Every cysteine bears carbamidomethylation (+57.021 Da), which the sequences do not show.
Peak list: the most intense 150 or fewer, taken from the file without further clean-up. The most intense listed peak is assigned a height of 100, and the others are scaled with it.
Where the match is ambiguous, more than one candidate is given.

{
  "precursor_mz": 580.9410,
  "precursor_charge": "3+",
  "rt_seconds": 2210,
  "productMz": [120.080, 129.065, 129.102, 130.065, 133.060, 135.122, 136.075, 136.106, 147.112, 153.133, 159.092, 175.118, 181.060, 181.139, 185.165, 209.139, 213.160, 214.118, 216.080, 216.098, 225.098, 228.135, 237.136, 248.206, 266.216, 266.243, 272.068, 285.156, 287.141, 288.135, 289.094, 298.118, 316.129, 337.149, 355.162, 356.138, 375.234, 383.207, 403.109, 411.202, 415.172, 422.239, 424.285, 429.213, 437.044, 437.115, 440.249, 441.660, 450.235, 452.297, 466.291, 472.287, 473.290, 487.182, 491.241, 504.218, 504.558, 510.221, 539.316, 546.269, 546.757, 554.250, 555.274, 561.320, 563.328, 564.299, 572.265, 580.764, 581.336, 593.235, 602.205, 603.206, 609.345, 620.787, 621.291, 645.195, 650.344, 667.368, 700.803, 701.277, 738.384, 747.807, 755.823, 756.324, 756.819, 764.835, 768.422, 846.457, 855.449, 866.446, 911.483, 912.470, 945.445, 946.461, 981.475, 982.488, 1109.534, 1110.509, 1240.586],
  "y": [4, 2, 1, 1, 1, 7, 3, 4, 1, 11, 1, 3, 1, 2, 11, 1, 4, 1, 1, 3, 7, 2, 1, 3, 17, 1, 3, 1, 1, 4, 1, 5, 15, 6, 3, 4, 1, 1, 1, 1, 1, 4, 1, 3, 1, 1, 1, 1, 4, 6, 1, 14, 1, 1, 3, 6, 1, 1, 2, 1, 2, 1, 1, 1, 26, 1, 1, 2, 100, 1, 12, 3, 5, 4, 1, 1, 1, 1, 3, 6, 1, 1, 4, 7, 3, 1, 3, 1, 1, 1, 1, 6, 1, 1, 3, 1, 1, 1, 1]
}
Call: LVQCMQDQEHPSIR
Conf.: 99%
Alternatives: none found
PTMs: only the fixed ones | Formula: C71H117N23O24S2 | Backbone bonds with an ion: 11 of 13
Identified fragments: 472.29 is y4, 185.17 is a2, 756.32 is y12-NH3(2+), 609.35 is y5, 755.82 is y12-H2O(2+), 620.79 is y10(2+), 213.16 is b2, 756.82 is y12-NH3(2+) isotope, 981.48 is y8, 491.24 is y8(2+), 175.12 is y1, 700.80 is y11(2+), 546.76 is y9-NH3(2+), 228.14 is y4-NH3(2+), 738.38 is y6, 473.29 is y4 isotope, 866.45 is y7, 546.27 is y9-H2O(2+), 621.29 is y10(2+) isotope, 375.23 is y3, 1109.53 is y9, 555.27 is y9(2+), 764.84 is y12(2+)

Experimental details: The biological material was derived from Homo sapiens. The sample: strain: HCA2-hTert; material: primary fibroblasts; genotype: ATG7 knockout; treatment: heavy SILAC labeling (13C6 Arg, 13C6 Lys); time: 2 days of labeling; medium: SILAC MEM with 15% dialyzed FBS; setting: confluent quiescent culture. For these spectra the fragmentation method was HCD.